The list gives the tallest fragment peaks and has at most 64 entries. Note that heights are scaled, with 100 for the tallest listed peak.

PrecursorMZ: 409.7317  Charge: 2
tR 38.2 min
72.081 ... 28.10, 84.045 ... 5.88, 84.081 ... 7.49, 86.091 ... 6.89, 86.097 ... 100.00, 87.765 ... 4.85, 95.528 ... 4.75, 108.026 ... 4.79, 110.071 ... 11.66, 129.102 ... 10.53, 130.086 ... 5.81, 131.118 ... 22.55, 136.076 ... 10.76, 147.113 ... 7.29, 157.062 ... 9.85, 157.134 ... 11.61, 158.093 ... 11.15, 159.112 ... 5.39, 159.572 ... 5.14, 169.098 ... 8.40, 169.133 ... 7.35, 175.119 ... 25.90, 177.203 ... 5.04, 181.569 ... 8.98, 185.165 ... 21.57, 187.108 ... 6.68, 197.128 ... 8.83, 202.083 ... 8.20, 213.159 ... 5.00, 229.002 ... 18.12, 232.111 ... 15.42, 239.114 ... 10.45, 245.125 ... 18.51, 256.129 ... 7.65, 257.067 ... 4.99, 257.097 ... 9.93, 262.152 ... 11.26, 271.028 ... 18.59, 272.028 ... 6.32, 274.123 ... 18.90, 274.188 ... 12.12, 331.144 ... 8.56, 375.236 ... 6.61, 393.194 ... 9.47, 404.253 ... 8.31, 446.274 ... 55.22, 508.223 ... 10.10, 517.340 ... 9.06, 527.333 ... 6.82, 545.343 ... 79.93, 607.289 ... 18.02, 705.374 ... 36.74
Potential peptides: {"IC[Carbamidomethyl]VALSR": "99%"}
Modified residues: carbamidomethylation on C2; Chemical formula: C34H63N11O10S; Precursor mass error: +1.0 ppm; Explained intensity: 52%; Bonds covered: 6 of 6; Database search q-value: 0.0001; Protein's organism: Homo sapiens; Precursor neutral mass: 817.449 Da; Stretches of unproven order: none
Annotation: Imm-V (72.081) | Imm-L/I (86.097) | y1-17 (158.093) | y1 (175.119) | y2-17 (245.125) | y2 (262.152) | b2 (274.123) | int. C[Carbamidomethyl]VA (331.144) | y3 (375.236) | y4 (446.274) | y5-18 (527.333) | y5 (545.343) | y6 (705.374)

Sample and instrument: In terms of species, the sample is from Homo sapiens. Sample details: strain: HCCLM3; material: cells; treatment: ionizing irradiation; extract: CRTC2 pull-down, tryptic digest. Protease: trypsin. Fragmentation was carried out by HCD, with Orbitrap Eclipse as the instrument.